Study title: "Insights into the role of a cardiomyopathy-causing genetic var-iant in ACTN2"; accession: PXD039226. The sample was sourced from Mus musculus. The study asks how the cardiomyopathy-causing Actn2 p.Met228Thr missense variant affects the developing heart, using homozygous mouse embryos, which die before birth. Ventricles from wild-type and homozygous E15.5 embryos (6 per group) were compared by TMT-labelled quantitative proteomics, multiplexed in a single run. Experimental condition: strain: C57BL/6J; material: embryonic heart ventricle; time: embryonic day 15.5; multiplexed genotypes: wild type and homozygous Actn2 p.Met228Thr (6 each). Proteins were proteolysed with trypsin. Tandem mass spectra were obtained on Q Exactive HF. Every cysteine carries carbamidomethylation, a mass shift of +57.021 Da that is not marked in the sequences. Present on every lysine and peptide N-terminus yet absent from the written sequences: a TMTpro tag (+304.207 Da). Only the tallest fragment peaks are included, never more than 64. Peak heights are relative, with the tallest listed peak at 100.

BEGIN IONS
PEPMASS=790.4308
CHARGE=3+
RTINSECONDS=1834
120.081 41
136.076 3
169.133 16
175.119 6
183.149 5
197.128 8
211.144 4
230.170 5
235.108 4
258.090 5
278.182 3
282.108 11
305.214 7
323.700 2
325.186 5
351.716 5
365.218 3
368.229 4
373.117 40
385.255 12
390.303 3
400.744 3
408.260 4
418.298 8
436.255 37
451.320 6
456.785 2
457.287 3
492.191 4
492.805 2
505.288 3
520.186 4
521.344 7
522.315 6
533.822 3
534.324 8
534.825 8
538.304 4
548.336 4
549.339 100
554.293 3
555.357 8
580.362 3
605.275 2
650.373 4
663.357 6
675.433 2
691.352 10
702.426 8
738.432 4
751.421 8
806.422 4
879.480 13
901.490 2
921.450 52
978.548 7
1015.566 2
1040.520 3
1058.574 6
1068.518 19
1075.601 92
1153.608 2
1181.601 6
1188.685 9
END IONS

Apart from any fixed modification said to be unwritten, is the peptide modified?
No, none.

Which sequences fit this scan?
MIPCDFLIPVQTQHPIR
Confidence: confident

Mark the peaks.
imm. F = 120.081, int PV-CO = 169.133, y1 = 175.119, int IP-CO = 183.149, int PV = 197.128, int IP = 211.144, int PC = 258.090, tag ion = 305.214, int PVQ = 325.186, y3-NH3 = 368.229, int PCD = 373.117, y3 = 385.255, a1 = 408.260, b1 = 436.255, y4-NH3 = 505.288, int PCDF = 520.186, a2 = 521.344, y4 = 522.315, y9++ = 538.304, b2 = 549.339, int PVQTQ = 554.293, y5 = 650.373, int PVQTQH = 691.352, y6 = 751.421, b4 = 806.422, y7 = 879.480, b5 = 921.450, y8 = 978.548, a6 = 1040.520, y9-NH3 = 1058.574, b6 = 1068.518, y9 = 1075.601, a7 = 1153.608, b7 = 1181.601, y10 = 1188.685

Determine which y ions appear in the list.
y1, y3, y4, y5, y6, y7, y8, y9 and y10.

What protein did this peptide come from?
Glucose-6-phosphate isomerase (Gpi, P06745), residues 401 to 417; the same sequence is also encoded elsewhere (other genes: 1).